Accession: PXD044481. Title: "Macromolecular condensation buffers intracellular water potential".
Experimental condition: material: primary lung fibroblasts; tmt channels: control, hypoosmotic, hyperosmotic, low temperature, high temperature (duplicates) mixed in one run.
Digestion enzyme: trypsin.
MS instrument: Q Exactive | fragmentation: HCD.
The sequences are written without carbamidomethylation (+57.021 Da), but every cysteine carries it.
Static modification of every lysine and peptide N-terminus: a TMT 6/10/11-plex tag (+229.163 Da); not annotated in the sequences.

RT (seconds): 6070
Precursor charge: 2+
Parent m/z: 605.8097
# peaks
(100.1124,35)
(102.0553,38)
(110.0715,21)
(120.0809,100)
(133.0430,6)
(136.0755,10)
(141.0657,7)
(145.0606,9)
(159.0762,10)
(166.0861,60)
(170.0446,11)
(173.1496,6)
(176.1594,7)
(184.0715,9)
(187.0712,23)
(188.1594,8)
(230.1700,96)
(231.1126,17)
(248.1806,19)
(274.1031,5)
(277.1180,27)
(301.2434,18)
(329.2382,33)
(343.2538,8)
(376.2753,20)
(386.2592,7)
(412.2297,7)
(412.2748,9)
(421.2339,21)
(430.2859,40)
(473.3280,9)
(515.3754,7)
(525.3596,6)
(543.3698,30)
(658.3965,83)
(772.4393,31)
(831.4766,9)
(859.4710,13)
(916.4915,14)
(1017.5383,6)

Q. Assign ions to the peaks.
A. y1 = 166.0861 | b1 = 329.2382 | b2 = 430.2859 | b3 = 543.3698 | b4 = 658.3965 | b5 = 772.4393 | b6 = 859.4710 | b7 = 916.4915 | y2-H2O = 277.1180 | b2-H2O = 412.2748 | b3-H2O = 525.3596 | a1 = 301.2434 | a3 = 515.3754 | a6 = 831.4766 | int SG = 145.0606 | int GE-CO = 159.0762 | int GE = 187.0712 | int SGE = 274.1031 | imm. E = 102.0553 | imm. F = 120.0809 | intact tag = 230.1700

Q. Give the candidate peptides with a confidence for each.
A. VTLDNSGEF - 0.99

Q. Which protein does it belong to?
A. Endonuclease domain-containing 1 protein (Endod1, Q8C522), residues 493 to 501.

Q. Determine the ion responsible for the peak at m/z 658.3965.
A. At m/z 658.3965 the ion is b4, which denotes the first 4 residues (VTLD), charge 1+.

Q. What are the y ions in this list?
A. y1.

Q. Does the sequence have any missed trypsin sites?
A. Zero missed sites.